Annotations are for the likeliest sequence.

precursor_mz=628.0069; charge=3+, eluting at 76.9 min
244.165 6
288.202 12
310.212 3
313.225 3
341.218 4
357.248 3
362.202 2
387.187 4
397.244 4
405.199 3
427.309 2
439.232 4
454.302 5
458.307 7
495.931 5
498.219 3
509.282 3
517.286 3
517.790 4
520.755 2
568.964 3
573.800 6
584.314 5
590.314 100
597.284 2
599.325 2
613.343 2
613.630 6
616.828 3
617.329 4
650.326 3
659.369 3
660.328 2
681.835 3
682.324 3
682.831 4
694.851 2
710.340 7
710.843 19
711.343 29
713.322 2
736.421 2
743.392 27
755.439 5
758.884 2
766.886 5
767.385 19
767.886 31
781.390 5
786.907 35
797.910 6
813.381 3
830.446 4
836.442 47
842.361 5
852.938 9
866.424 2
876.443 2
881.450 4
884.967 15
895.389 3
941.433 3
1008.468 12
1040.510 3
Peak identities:
y2 288.20
y5 659.37
y8++ 509.28
y9++ 573.80
y12++ 743.39
y13++ 786.91
y14++ 836.44
y15++ 884.97
y15+++ 590.31
b3 310.21
b4 397.24
b7 736.42
b14++ 797.91
Best hit: LPVSPLEETEKLEQ(+0.98)LR, 0.98
Modified residues: deamidation on Q14; Calculated monoisotopic mass: 1881.0095 Da; Backbone bonds with an ion: 8 of 15; Precursor neutral mass: 1880.999 Da; Residues the ladder does not order: P5-E7, T9-K11, L12-Q14, L15-R16

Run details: Proteolytic enzyme: trypsin. For these measurements the instrument was LTQ Orbitrap Velos and fragmentation was done by CID.